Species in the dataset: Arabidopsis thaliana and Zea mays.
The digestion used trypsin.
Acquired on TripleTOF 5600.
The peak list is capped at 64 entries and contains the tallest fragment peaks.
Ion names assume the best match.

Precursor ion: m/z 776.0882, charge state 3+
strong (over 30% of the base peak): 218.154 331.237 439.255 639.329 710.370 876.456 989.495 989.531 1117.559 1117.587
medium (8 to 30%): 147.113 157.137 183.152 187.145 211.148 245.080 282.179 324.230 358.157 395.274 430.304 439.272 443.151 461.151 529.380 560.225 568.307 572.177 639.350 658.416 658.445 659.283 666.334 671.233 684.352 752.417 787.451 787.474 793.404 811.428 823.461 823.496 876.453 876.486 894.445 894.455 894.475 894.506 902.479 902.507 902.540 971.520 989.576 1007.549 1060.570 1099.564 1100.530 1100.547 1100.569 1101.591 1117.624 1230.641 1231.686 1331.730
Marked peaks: 147.113 y1 +K; 218.154 y2 +A; 331.237 y3 +I; 430.304 y4 +V; 529.380 y5 +V; 658.416 y6 +E; 787.451 y7 +E; 902.479 y8 +D; 989.531 y9 +S; 1117.587 y10 +Q; 1230.641 y11 +L; 1331.730 y12 +T; 666.334 y12(2+); 282.179 b3 +LAP; 395.274 b4 +I; 752.417 b7 +LDE; 823.461 b8 +A; 894.506 b9 +A; 971.520 y9-H2O; 1099.564 y10-H2O; 1100.547 y10-NH3; 876.486 b9-H2O; 157.137 a2; 324.230 internal PIL; 358.157 internal LDE; 439.255 internal PILD; 461.151 internal SDEE; 568.307 internal PILDE; 639.329 internal PILDEA; 1100.569 y10-H2O 13C; 1101.591 y10-H2O 13C2
Best candidate: LAPILDEAATTLQSDEEVVIAK [very strong, 99%]
Modified residues: none; Molecular formula: C102H172N24O37; Calculated monoisotopic mass: 2325.2315 Da; Share of listed intensity explained: 52%; Measured neutral mass: 2325.243 Da; Residues whose order the peaks leave open: L1-P3, L5-E7